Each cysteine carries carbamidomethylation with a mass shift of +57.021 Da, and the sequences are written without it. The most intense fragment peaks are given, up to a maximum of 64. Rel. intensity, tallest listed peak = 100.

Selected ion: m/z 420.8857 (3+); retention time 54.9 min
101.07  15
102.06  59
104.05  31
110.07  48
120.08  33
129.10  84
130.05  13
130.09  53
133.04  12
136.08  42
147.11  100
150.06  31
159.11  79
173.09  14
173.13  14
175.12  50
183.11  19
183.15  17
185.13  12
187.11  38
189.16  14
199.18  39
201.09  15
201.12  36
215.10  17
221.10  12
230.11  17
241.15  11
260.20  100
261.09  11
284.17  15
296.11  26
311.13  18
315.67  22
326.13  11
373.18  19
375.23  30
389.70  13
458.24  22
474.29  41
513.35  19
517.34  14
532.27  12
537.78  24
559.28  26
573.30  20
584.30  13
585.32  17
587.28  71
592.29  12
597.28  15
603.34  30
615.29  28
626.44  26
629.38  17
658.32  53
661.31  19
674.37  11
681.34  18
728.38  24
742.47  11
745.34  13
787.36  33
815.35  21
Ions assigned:
- 147.11: y(1) +K
- 260.20: y(2) +I
- 375.23: y(3) +D
- 474.29: y(4) +V
- 603.34: y(5) +E
- 674.37: y(6) +A
- 537.78: y(9)++ +RDE
- 187.11: b(2) +SV
- 458.24: b(4) +RD
- 587.28: b(5) +E
- 658.32: b(6) +A
- 787.36: b(7) +E
- 129.10: y(1)-H2O
- 130.09: y(1)-NH3
- 585.32: y(5)-H2O
- 159.11: a(2)
- 559.28: a(5)
- 102.06: imm. E
Call: SVRDEAEVDIK
Estimated confidence: 99%
Mods: none; Formula: C52H89N15O21; Error: -0.4 ppm; Share of listed intensity explained: 48%; Bond coverage: 8 of 10; From protein: Mitotic deacetylase associated SANT domain protein (ELMSAN1, A0A8V0ZM69); Position in protein: 908-918; Species: Gallus gallus; Measured neutral mass: 1259.635 Da; Residues whose order the peaks leave open: S1-V2, R3-D4

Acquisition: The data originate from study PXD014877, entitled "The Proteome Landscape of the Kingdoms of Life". Sample conditions: organism: Gallus gallus; fraction: high-pH fraction 7. enzyme=trypsin. Acquisition: HCD on Q Exactive.